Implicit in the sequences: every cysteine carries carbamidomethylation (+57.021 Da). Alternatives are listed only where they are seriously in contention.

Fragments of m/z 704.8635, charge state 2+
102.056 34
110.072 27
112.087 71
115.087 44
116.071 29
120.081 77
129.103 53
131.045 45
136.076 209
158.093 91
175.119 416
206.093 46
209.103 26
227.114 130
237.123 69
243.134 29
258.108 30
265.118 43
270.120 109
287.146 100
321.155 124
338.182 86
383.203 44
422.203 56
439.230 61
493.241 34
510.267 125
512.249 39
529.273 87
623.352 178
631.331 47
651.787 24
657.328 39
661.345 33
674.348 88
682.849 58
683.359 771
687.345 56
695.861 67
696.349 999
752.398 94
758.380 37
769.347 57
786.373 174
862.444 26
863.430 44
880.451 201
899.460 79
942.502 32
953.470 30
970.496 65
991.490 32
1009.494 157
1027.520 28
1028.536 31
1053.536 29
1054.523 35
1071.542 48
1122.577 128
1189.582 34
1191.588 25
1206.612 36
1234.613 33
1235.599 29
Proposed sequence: [Carbamyl]-SRLEQEIATYR (99%)
Precursor mass error: +1.3 ppm | Intensity explained: 74% | From protein: Keratin, type I cytoskeletal 19 (KRT19, P08727) | Protein positions: 371-381 | Taxon: Homo sapiens | Precursor neutral mass: 1407.712 Da | Order not shown by the fragments: none
Interpreted peaks:
  102.056 imm. E
  112.087 imm. R-17
  131.045 b1
  136.076 imm. Y
  158.093 y1-17
  175.119 y1
  237.123 internal-TY-28
  243.134 internal-LE
  258.108 internal-EQ
  265.118 internal-TY
  270.120 b2-17
  287.146 b2
  321.155 y2-17
  338.182 y2
  383.203 b3-17
  422.203 y3-17
  439.230 y3
  493.241 y4-17
  510.267 y4
  512.249 b4-17
  529.273 b4
  623.352 y5
  631.331 y10-17(2+)
  657.328 b5
  695.861 parent-18(2+)
  696.349 parent-17(2+)
  752.398 y6
  758.380 a6
  769.347 b6-17
  786.373 b6
  862.444 y7-18
  863.430 y7-17
  880.451 y7
  899.460 b7
  942.502 a8
  953.470 b8-17
  970.496 b8
  991.490 y8-18
  1009.494 y8
  1053.536 b9-18
  1054.523 b9-17
  1071.542 b9
  1122.577 y9
  1206.612 a10
  1234.613 b10

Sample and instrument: Species sampled: Homo sapiens. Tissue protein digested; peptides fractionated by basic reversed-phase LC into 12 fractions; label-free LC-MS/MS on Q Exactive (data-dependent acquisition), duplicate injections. Sample details: material: lung tissue; clinical group: lung squamous cell carcinoma tumor; method: label-free LC-MS/MS, Q Exactive, basic reversed-phase fractionation; fraction: bRPLC fraction 08. The proteins had been digested by trypsin. Tandem mass spectra were obtained by HCD.